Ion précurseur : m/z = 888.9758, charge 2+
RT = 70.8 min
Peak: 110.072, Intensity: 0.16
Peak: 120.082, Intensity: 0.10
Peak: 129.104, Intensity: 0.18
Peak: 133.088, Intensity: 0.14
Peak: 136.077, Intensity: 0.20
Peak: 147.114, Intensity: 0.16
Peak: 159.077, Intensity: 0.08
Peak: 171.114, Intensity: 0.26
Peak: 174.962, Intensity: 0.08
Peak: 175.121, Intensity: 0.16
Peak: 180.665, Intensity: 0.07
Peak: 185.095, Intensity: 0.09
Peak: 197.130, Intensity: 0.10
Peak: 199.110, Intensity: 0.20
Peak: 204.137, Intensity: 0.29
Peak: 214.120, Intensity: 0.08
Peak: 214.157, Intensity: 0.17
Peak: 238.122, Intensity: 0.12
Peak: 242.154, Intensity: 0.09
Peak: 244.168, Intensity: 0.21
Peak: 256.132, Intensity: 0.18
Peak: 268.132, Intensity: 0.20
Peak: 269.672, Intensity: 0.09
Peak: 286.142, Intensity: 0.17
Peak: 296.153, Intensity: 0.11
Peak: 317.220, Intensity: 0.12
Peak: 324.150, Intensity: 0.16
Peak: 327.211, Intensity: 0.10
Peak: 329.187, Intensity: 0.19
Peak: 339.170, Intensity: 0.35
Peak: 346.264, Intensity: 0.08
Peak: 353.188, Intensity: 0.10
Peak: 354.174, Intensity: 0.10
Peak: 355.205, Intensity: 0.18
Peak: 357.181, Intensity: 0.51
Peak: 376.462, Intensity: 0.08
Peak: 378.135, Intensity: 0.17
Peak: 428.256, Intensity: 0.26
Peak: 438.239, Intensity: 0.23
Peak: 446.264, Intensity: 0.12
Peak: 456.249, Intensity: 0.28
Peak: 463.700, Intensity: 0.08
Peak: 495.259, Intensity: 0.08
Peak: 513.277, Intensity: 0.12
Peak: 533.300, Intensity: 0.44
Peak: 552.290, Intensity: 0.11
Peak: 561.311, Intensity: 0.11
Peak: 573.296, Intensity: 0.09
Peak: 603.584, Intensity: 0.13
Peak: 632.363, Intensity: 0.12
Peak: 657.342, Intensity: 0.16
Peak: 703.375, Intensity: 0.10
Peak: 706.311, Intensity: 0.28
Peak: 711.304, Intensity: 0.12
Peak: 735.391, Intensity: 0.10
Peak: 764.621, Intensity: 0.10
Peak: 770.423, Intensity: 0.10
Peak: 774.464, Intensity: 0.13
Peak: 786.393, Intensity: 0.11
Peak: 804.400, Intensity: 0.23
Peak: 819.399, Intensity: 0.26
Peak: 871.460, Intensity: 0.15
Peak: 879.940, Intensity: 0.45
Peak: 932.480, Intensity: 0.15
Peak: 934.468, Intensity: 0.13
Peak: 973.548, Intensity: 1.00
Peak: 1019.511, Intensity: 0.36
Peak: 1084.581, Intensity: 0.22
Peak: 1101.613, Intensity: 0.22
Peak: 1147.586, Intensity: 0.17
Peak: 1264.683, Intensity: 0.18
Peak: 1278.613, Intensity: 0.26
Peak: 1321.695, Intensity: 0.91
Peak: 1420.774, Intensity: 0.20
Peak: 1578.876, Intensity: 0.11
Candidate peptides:
1. TPSAVGYQPMLVSEIGK, probability 0.99
Modifications: none | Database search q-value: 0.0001
Fragment annotation:
147.11,y1
204.14,y2
317.22,y3
446.26,y4
533.30,y5
632.36,y6
973.55,y9
1101.61,y10
1264.68,y11
1321.70,y12
1420.77,y13
199.11,b2
286.14,b3
357.18,b4
456.25,b5
513.28,b6
804.40,b8
129.10,y1-H2O
428.26,y4-H2O
1084.58,y10-NH3
268.13,b3-H2O
339.17,b4-H2O
438.24,b5-H2O
495.26,b6-H2O
786.39,b8-H2O
171.11,a2
329.19,a4
159.08,internal-SA
185.10,internal-PS
238.12,internal-PSA-H2O
256.13,internal-PSA
136.08,Imm-Y

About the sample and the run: Protein digestion was performed with trypsin. For these measurements the instrument was Orbitrap Fusion and fragmentation was done by HCD.